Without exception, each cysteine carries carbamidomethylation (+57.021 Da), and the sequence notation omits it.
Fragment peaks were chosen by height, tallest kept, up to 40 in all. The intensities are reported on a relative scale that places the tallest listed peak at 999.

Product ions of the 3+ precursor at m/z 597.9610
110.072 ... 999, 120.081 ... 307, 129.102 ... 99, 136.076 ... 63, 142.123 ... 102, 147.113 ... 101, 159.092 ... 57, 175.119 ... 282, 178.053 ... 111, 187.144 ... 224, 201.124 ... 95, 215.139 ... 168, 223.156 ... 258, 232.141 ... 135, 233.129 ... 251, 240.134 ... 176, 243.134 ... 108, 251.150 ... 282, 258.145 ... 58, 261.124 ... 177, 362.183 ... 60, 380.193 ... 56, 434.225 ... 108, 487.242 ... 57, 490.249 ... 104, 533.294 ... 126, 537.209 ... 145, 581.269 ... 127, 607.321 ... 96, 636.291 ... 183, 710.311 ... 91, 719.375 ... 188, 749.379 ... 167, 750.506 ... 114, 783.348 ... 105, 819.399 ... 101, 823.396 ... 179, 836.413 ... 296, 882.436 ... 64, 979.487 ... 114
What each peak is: y1 175.119, y5 636.291, y6 749.379, y7 836.413, y8^2+ 487.242, b2 251.150, b3 380.193, b5 607.321, b7 819.399, b3-H2O 362.183, a2 223.156, int. SI 201.124, int. LE-CO 215.139, int. LE 243.134, immonium H 110.072
Best match: HLEINPDHSICGMLR (99%)
Formula: C75H122N24O23S2
Theoretical neutral mass: 1790.8556 Da
Intensity explained: 49%

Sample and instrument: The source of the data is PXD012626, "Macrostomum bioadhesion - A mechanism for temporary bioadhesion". organism=Macrostomum lignano. Sample details: strain: DV1; material: tail tissue; extract: deglycosylated. Cleaved with trypsin. The measurements used Q Exactive as the mass spectrometer and HCD for fragmentation.